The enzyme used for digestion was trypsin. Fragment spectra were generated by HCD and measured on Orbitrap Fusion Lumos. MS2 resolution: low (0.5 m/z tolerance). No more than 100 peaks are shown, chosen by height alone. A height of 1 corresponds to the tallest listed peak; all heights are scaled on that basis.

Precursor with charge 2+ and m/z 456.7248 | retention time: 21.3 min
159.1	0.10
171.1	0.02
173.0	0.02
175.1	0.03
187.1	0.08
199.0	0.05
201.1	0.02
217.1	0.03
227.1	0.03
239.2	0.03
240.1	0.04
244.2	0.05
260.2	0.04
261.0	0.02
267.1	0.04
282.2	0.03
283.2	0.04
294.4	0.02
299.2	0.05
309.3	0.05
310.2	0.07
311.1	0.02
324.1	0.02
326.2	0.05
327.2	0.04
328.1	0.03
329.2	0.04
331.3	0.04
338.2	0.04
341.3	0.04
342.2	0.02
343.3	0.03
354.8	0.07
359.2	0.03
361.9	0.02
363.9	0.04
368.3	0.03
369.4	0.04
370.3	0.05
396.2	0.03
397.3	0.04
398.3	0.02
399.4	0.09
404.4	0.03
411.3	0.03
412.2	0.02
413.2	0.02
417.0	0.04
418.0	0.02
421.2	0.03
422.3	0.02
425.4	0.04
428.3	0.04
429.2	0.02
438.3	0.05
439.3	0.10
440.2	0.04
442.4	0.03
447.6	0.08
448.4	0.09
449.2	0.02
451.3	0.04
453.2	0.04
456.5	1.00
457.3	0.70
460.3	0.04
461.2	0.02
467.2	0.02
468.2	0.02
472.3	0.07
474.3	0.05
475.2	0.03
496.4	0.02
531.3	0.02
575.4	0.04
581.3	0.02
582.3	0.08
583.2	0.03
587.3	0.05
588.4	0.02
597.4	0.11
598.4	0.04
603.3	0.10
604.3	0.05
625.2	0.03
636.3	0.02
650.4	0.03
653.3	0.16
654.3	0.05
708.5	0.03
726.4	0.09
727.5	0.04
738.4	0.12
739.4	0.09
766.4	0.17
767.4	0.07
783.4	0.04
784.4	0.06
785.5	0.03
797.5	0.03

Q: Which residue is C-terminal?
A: Lysine (K).

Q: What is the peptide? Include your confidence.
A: DAEHEALK (prob. 99%)

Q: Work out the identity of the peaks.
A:
159.1	a2
187.1	b2
260.2	y2
331.3	y3
399.4	y7 2+
447.6	p-H2O 2+
453.2	b4
460.3	y4
582.3	b5
583.2	b5 M+1
597.4	y5
598.4	y5 M+1
653.3	b6
654.3	b6 M+1
726.4	y6
727.5	y6 M+1
766.4	b7
767.4	b7 M+1
797.5	y7

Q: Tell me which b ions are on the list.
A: b2, b4, b5, b6 and b7.

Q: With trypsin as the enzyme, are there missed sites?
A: No.